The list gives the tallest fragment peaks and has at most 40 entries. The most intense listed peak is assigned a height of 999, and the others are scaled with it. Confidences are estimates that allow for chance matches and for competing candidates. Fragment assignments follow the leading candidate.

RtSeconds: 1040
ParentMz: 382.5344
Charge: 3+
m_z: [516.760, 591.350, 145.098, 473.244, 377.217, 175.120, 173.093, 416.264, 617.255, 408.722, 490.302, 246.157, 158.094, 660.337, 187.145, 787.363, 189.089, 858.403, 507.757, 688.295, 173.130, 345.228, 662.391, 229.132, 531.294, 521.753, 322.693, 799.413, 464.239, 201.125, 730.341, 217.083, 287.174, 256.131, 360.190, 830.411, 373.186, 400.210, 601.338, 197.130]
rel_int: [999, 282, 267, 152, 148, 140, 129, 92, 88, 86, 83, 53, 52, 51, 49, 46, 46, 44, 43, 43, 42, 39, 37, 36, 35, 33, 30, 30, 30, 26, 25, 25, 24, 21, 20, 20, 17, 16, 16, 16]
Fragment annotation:
mz,ion
158.094,y1-NH3
173.130,a2
175.120,y1
189.089,internal SE-CO
201.125,b2
217.083,internal SE
229.132,y2-NH3
246.157,y2
345.228,y3
373.186,internal SER
400.210,y7-NH3^2
408.722,y7^2
416.264,y4
464.239,y8-H2O^2
473.244,y8^2
507.757,y9-H2O^2
516.760,y9^2
531.294,y5
660.337,y6
730.341,b6
799.413,y7-NH3
Shortlist:
* LSEREDAVAR (confidence 0.99)
Theoretical neutral mass: 1144.5836 Da
Explained intensity: 59%
Organism: Trichoplusia ni
Measured neutral mass: 1144.581 Da
Specificity: one end was not made by the enzyme

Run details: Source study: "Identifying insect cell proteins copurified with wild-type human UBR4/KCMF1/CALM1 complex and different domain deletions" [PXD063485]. Species: Trichoplusia ni. Complexes overexpressed in High Five cells, purified by HisTrap and size-exclusion chromatography; in-solution urea denaturation, DTT/IAA, digestion with trypsin, LysC or AspN (semi-specific N-terminal search); Orbitrap Exploris 480. The digesting enzyme was trypsin. The mass spectrometer used was Orbitrap Exploris 480, with HCD as the fragmentation method.